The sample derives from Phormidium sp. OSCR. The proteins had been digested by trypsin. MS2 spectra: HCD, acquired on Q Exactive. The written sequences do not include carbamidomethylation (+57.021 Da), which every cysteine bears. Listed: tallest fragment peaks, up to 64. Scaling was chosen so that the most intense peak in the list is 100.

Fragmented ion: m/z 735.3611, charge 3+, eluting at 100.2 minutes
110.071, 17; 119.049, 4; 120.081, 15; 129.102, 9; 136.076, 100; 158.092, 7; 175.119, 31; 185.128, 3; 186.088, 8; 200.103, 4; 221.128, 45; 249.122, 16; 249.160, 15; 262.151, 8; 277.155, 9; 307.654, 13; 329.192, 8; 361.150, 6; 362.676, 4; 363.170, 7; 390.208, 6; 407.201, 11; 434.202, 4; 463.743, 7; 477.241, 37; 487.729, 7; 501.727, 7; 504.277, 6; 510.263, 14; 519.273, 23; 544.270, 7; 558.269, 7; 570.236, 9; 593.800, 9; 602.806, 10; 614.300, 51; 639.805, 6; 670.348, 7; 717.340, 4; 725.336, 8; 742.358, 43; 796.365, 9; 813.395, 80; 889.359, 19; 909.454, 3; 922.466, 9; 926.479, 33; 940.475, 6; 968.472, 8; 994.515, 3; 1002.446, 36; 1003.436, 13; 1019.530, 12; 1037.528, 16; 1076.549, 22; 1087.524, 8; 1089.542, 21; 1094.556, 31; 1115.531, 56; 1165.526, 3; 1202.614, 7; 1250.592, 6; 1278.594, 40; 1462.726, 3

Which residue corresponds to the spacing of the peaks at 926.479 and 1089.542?
The residue matching the gap of 163.063 is tyrosine (Y), residue mass 163.063.

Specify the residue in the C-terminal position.
The residue is arginine (R).

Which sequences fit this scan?
#1 SSQADRDELLYIAQHSQSR (prob. 99%)

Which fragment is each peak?
110.071 -> H immonium | 136.076 -> Y immonium | 158.092 -> y1-NH3 | 175.119 -> y1 | 185.128 -> internal IA | 200.103 -> internal QA | 249.160 -> internal LY-CO | 262.151 -> y2 | 277.155 -> internal LY | 307.654 -> y5^2 | 362.676 -> y6-H2O^2 | 363.170 -> y6-NH3^2 | 390.208 -> y3 | 407.201 -> y7^2 | 463.743 -> y8^2 | 477.241 -> y4 | 501.727 -> b9^2 | 558.269 -> b10^2 | 614.300 -> y5 | 639.805 -> b11^2 | 725.336 -> y6-NH3 | 742.358 -> y6 | 796.365 -> y7-NH3 | 813.395 -> y7 | 889.359 -> b8 | 909.454 -> y8-NH3 | 926.479 -> y8 | 1002.446 -> b9 | 1089.542 -> y9 | 1115.531 -> b10 | 1250.592 -> a11 | 1278.594 -> b11 | 1462.726 -> b13